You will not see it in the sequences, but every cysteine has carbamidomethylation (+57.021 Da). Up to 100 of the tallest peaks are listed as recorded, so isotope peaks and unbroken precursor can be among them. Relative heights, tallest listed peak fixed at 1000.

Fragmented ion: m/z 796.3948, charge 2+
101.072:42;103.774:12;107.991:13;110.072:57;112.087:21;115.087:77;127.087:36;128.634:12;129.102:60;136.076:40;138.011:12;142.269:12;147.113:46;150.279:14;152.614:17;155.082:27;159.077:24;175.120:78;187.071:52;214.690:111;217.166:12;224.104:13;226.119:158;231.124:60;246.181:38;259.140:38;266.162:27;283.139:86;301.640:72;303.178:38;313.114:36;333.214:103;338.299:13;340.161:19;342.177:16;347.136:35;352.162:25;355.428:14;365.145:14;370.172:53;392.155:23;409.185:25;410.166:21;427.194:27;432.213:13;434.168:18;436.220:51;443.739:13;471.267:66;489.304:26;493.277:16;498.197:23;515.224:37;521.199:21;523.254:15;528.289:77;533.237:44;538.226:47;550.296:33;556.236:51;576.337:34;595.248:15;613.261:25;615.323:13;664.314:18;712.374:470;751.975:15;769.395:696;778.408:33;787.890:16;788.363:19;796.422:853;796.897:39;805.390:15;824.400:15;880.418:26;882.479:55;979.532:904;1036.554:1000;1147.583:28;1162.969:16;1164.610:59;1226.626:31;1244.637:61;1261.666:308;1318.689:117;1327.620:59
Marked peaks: 101.072 immonium Q, 112.087 immonium R-NH3, 127.087 int. GP-CO, 155.082 int. GP, 159.077 a2, 175.120 y1, 187.071 b2, 226.119 int. PQ, 283.139 int. GPQ, 303.178 y3, 313.114 b4-H2O, 340.161 int. GPQG, 370.172 int. SGPQ, 410.166 b5-H2O, 471.267 y5, 493.277 int. PQGPL, 528.289 y6, 538.226 b6-H2O, 550.296 int. PQGPLG, 556.236 b6, 595.248 b7-H2O, 613.261 b7, 615.323 y7, 712.374 y8, 769.395 y9, 805.390 b9-H2O, 880.418 b10, 882.479 y10, 979.532 y11, 1036.554 y12, 1147.583 y13-NH3, 1164.610 y13, 1244.637 y14-NH3, 1261.666 y14, 1318.689 y15
Likeliest peptide: GESGPQGPLGPSGPAGAR - 0.99
Mods: none
Chemical formula: C66H106N22O24
Monoisotopic mass: 1590.7750 Da
Mass error: +0.0 ppm
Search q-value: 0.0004
Neutral mass: 1590.775 Da

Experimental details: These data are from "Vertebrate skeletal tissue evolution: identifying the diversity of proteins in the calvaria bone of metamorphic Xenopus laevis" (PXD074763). The sample was obtained from Xenopus laevis. Recorded for this sample: material: calvaria bone (frontoparietal); time: stage NF60 (metamorphic tadpole). Proteins were subjected to digestion with trypsin. The measurements were made on Q Exactive HF-X. Note that fragments of known charge are reported as if singly charged.